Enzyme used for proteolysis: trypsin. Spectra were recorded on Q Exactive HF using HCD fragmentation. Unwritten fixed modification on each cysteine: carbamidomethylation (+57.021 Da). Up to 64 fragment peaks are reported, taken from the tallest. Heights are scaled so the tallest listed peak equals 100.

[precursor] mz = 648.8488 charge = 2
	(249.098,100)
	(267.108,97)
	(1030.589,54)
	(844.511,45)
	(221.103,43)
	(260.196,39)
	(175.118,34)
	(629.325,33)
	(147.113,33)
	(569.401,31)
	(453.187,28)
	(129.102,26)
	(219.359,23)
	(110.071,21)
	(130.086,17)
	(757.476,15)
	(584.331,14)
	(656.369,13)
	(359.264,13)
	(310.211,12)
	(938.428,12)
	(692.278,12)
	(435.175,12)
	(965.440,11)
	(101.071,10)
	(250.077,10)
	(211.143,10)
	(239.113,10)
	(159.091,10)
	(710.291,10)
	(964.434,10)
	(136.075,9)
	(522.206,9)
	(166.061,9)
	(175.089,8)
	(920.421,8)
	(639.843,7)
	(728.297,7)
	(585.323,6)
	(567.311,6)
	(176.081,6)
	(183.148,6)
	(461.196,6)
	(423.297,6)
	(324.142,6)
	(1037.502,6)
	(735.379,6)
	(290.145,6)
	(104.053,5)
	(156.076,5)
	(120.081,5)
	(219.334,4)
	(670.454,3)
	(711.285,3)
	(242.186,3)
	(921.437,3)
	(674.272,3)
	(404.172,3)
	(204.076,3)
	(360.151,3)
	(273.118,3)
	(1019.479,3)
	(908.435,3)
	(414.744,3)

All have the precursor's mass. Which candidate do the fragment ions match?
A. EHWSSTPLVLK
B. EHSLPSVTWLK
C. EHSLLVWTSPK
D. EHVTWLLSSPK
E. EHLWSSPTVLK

A

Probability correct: 99%
Matched peaks:
imm H: 110.071
y1-H2O: 129.102
y1-NH3: 130.086
y1: 147.113
imm W: 159.091
int PL-CO: 183.148
int PL: 211.143
a2: 239.113
y2-H2O: 242.186
b2-H2O: 249.098
y2: 260.196
b2: 267.108
int PLV: 310.211
int HW: 324.142
y3: 359.264
b7-H2O 2+: 404.172
int PLVL: 423.297
b3-H2O: 435.175
b3: 453.187
b4-H2O: 522.206
y5: 569.401
y10 2+: 584.331
prec-H2O 2+: 639.843
y6: 670.454
b6-H2O: 710.291
b6: 728.297
y7: 757.476
y8: 844.511
b8-H2O: 920.421
b8: 938.428
y9: 1030.589
b9: 1037.502